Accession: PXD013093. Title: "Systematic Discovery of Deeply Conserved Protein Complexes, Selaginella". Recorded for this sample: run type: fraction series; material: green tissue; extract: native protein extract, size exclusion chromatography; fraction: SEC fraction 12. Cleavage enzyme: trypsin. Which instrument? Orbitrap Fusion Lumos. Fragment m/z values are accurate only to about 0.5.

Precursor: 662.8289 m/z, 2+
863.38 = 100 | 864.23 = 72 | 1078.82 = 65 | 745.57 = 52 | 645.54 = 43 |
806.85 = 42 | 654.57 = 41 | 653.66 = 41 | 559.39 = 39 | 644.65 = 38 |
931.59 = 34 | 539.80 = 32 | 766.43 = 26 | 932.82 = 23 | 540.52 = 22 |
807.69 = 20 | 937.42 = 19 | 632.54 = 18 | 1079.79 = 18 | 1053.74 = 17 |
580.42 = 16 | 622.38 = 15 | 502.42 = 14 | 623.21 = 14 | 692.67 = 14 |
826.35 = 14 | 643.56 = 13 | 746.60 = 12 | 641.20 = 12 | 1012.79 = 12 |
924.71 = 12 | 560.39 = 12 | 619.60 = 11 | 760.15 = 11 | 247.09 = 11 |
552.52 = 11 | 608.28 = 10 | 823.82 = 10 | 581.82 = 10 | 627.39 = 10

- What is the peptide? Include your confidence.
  {"FVFWWGTEPR": "confident"}

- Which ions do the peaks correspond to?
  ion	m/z
y4	502.42
y5	559.39
y6	745.57
y7	931.59
y8	1078.82
y8 2+	539.80
b2	247.09
b4	580.42
b5	766.43
b7	924.71
b8	1053.74
a4	552.52
precursor-H2O 2+	653.66
y5 M+1	560.39
y6 M+1	746.60
y8 M+1	1079.79

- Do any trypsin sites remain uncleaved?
  The peptide contains none.

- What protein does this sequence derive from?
  Uncharacterized protein (SELMODRAFT_416039, D8RXW0), residues 100 to 109 (not unique: other genes encoding it, 14).